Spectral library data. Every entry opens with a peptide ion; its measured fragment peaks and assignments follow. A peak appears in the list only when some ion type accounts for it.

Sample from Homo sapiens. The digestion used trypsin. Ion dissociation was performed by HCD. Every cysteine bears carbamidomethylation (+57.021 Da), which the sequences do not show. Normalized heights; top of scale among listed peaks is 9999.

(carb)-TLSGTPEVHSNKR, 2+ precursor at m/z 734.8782
1324.695  380 = y12+
1211.612  3725 = y11+
1193.601  755 = y11-H2O+
1124.580  2904 = y10+
1067.559  947 = y9+
966.511  9999 = y8+
949.484  678 = y8-NH3+
869.458  876 = y7+
740.416  1900 = y6+
725.873  443 = parent-H2O++
662.852  645 = y12++
653.845  380 = y12-H2O++
641.348  2772 = y5+
624.321  342 = y5-NH3+
606.309  1152 = y11++
597.304  752 = y11-H2O++
562.794  486 = y10++
553.789  454 = y10-H2O++
534.283  669 = y9++
525.278  403 = y9-H2O++
504.288  1772 = y4+
503.245  374 = b5+
483.759  4418 = y8++
417.256  379 = y3+
384.188  1881 = b4-H2O+
370.711  582 = y6++
359.192  399 = int(LSGT)
345.177  1060 = b3+
327.166  811 = b3-H2O+
326.171  466 = int(PEV)
258.145  700 = b2+
246.108  562 = int(SGT)
240.134  4119 = b2-H2O+
227.102  894 = int(PE)
175.119  1301 = y1+
145.061  883 = b1+
Match confidence: very high, 99%